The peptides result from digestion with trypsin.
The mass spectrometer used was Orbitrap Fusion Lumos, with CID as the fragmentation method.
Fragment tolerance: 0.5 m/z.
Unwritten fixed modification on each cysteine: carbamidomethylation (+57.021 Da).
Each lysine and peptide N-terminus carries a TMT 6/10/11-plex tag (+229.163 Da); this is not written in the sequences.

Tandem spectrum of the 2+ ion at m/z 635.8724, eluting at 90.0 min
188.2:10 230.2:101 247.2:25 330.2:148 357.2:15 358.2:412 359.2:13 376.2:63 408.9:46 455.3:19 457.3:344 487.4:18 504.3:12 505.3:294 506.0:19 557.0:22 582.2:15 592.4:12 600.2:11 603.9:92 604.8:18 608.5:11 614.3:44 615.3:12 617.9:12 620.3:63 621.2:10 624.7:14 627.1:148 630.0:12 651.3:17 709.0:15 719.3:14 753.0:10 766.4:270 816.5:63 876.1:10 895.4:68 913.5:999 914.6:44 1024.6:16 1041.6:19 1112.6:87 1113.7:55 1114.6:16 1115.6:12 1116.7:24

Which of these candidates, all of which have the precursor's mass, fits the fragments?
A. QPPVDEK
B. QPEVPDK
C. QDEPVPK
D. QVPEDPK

Chosen: A (QPPVDEK). The b and y ion matches total 13 for A, 8 for B, 5 for C and 6 for D.

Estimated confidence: 0.99
Annotated peaks: y1 376.2 | y2 505.3 | y3 620.3 | y5 816.5 | y5(2+) 408.9 | y6 913.5 | y6(2+) 457.3 | b1 358.2 | b5 766.4 | a1 330.2 | p-H2O(2+) 627.1 | y3+i 621.2 | y6+i 914.6